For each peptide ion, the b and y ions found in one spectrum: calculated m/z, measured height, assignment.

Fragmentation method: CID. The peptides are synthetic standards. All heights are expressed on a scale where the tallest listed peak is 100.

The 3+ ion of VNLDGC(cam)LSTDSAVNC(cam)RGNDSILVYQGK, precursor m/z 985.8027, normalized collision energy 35
327.203 2 b3
332.193 3 y3
442.230 4 b4
454.266 2 y8++
495.256 11 y4
499.251 4 b5
568.801 3 y10++
594.325 6 y5
597.312 2 y11++
659.282 4 b6
675.362 5 y12++
707.409 11 y6
755.378 18 y13++
772.366 9 b7
812.399 37 y14++
820.493 6 y7
859.398 7 b8
861.933 12 y15++
881.896 4 b16++
897.452 17 y16++
907.525 16 y8
910.407 9 b17++
940.968 50 y17++
960.445 7 b9
967.428 46 b18++
998.481 9 y18++
1022.552 6 y9
1024.942 3 b19++
1049.005 26 y19++
1068.458 1 b20++
1075.472 9 b10
1092.521 100 y20++
1125.000 11 b21++
1136.595 5 y10
1149.063 26 y21++
1162.505 6 b11
1181.542 8 b22++
1193.616 5 y11
1229.078 23 y22++
1231.076 8 b23++
1233.542 3 b12
1257.589 71 y23++
1312.608 4 b24++
1315.103 75 y24++
1332.610 8 b13
1371.645 36 y25++
1376.637 6 b25++
1405.148 4 b26++
1428.666 6 y26++
1446.653 2 b14
1606.684 1 b15
1722.859 2 y15

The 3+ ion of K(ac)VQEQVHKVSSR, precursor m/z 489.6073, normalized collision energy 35
270.181 14 b2
288.677 2 y5++
349.183 5 y3
357.206 7 y6++
398.240 4 b3
406.741 3 y7++
446.238 3 b7++
448.251 9 y4
470.770 10 y8++
510.285 3 b8++
527.282 2 b4
535.291 11 y9++
559.819 3 b9++
576.346 6 y5
599.320 100 y10++
648.855 18 y11++
655.341 3 b5
713.405 3 y6
754.409 2 b6
891.468 1 b7

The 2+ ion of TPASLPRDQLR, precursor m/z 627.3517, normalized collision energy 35
199.108 2 b2
270.145 4 b3
357.177 4 b4
392.725 5 y6++
416.262 98 y3
449.267 7 y7++
470.261 5 b5
483.754 5 b9++
492.783 16 y8++
528.301 18 y9++
531.289 13 y4
540.296 5 b10++
576.828 13 y10++
723.415 7 b7
784.442 5 y6
838.442 100 b8
966.500 4 b9
984.559 4 y8
1079.584 27 b10

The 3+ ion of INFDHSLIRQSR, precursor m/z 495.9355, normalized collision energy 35
228.134 12 b2
330.201 1 y5++
375.203 3 b3
386.743 2 y6++
414.206 2 b7++
430.259 6 y7++
470.748 2 b8++
490.230 42 b4
498.789 5 y8++
556.302 27 y9++
612.828 1 b10++
627.289 1 b5
629.836 100 y10++
686.858 72 y11++

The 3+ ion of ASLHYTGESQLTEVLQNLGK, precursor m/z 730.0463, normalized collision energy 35
272.160 2 b3
286.645 1 b5++
317.218 6 y3
337.169 2 b6++
386.240 3 y7++
409.219 2 b4
430.201 3 b8++
431.261 31 y4
450.761 2 y8++
473.717 2 b9++
501.285 12 y9++
537.746 15 b10++
557.827 4 y10++
559.320 59 y5
572.283 6 b5
594.288 36 b11++
621.856 7 y11++
644.812 24 b12++
665.372 12 y12++
672.404 55 y6
673.330 29 b6
709.333 35 b13++
758.868 51 b14++
771.472 39 y7
808.928 2 y15++
815.410 56 b15++
859.394 15 b8
879.439 44 b16++
890.460 7 y16++
900.515 23 y8
936.460 19 b17++
946.427 6 b9
958.989 5 y17++
993.002 100 b18++
1001.563 32 y9
1015.531 3 y18++
1021.513 38 b19++
1059.047 2 y19++
1074.485 10 b10
1114.647 5 y10
1187.569 7 b11
1288.617 3 b12

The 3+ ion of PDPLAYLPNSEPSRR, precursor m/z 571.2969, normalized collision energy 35
213.087 7 b2
423.224 1 b4
471.741 3 y8++
494.261 3 b5
528.283 4 y9++
609.815 9 y10++
645.333 25 y11++
701.875 8 y12++
750.402 100 y13++
807.915 7 y14++

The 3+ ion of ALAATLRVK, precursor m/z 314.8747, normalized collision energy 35
185.128 53 b2
256.166 3 b3
344.229 19 y6++
379.748 100 y7++
436.290 38 y8++

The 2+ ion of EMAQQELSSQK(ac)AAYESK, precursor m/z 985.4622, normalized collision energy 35
332.127 2 b3
460.186 2 b4
483.748 1 y8++
526.251 5 y4
527.264 5 y9++
570.780 1 y10++
588.245 2 b5
597.288 6 y5
627.322 1 y11++
668.325 5 y6
687.322 3 b12++
717.287 1 b6
755.873 1 y13++
804.372 100 b14++
830.371 3 b7
838.430 6 y7
912.409 1 b16++
917.403 4 b8
920.941 14 y16++
966.489 2 y8
1053.521 5 y9
1132.494 2 b10
1140.553 9 y10
1253.637 3 y11
1302.599 1 b11
1373.637 2 b12
1382.680 2 y12
1444.674 5 b13
1510.738 2 y13
1607.737 2 b14
1736.780 2 b15

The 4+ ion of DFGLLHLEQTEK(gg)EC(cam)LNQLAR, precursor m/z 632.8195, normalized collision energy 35
263.103 4 b2
320.124 2 b3
359.240 3 y3
433.208 2 b4
463.243 1 b8++
487.299 5 y4
502.253 2 y8++
527.272 2 b9++
577.796 2 b10++
601.342 4 y5
605.617 2 b14+++
615.976 2 y14+++
623.322 3 y9++
643.312 1 b15+++
661.662 3 y15+++
681.326 2 b16+++
687.843 2 y10++
724.013 3 b17+++
737.051 3 y17+++
738.367 3 y11++
756.058 100 y18+++
761.707 1 b18+++
763.386 2 b12++
802.396 2 y12++
827.907 2 b13++
907.923 2 b14++
964.465 1 b15++

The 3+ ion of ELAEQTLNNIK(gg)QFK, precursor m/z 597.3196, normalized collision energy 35
243.134 4 b2
294.181 6 y2
314.171 1 b3
332.692 23 y4++
389.235 14 y5++
422.240 8 y3
443.214 2 b4
446.256 25 y6++
503.277 66 y7++
559.819 39 y8++
571.272 3 b5
610.343 65 y9++
664.378 18 y4
672.320 2 b6
674.373 100 y10++
684.859 1 b11++
738.894 47 y11++
748.889 18 b12++
774.412 47 y12++
777.462 4 y5
822.423 2 b13++
830.954 4 y13++
891.505 2 y6
1005.548 3 y7